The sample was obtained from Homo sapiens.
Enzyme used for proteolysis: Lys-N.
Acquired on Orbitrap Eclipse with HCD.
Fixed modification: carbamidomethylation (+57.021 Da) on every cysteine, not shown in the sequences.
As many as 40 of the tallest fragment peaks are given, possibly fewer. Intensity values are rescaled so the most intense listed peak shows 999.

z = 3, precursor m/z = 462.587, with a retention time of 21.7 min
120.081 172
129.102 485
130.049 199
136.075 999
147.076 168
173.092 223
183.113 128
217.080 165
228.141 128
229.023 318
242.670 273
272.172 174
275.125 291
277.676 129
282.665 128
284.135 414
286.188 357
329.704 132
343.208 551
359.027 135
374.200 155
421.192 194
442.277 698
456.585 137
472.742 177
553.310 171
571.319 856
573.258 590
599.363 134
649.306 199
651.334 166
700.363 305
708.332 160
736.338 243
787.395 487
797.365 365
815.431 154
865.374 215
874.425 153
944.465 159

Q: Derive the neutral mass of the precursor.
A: The calculation (m/z − 1.00728) × 3 returns 1384.739 Da.

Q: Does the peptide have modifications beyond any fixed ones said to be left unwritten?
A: No, there is none to report.

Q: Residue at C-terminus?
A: The residue is proline (P).

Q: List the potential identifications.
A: KRNLSSEEVARP
Probability correct: 0.99

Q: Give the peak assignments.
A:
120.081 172 ?
129.102 485 ?
130.049 199 ?
136.075 999 ?
147.076 168 ?
173.092 223 ?
183.113 128 ?
217.080 165 ?
228.141 128 ?
229.023 318 ?
242.670 273 ?
272.172 174 y2
275.125 291 ?
277.676 129 ?
282.665 128 ?
284.135 414 ?
286.188 357 ?
329.704 132 ?
343.208 551 y3
359.027 135 ?
374.200 155 ?
421.192 194 ?
442.277 698 y4
456.585 137 precursor-H2O+++
472.742 177 b8++
553.310 171 y5-H2O
571.319 856 y5
573.258 590 ?
599.363 134 b5
649.306 199 ?
651.334 166 ?
700.363 305 y6
708.332 160 ?
736.338 243 ?
787.395 487 y7
797.365 365 ?
815.431 154 b7
865.374 215 ?
874.425 153 y8
944.465 159 ?

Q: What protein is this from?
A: SH3-containing GRB2-like protein 3-interacting protein 1 (SGIP1, Q9BQI5), residues 165 to 176.